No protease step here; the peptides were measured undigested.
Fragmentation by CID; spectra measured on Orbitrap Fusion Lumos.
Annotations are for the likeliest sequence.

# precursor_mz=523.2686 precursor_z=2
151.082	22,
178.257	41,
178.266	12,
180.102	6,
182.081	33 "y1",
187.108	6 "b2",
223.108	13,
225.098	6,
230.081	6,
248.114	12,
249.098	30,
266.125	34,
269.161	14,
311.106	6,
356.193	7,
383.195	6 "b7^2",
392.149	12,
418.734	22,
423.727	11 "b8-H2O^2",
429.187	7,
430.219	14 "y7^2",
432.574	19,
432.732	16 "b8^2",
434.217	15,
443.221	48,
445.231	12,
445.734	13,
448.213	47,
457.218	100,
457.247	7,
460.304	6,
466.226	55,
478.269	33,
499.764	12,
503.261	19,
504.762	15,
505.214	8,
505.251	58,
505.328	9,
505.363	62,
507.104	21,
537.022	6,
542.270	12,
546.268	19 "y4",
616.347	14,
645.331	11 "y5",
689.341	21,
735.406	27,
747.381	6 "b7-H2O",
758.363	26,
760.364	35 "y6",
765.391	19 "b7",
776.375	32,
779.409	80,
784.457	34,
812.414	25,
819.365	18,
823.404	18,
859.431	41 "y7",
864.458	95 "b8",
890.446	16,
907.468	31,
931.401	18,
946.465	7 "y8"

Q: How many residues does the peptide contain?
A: Peptide length = 9 residues.

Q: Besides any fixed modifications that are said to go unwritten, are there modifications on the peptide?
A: No.

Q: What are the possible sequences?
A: VSVDVHQVY (0.99)
Probable co-eluting peptide: HQYIFSHI (2+), giving b2 266.125, y2 269.161, y3 356.193, b3 429.187, y4 503.261, b4 542.270, y5 616.347, b5 689.341, b6 776.375, y6 779.409, y7 907.468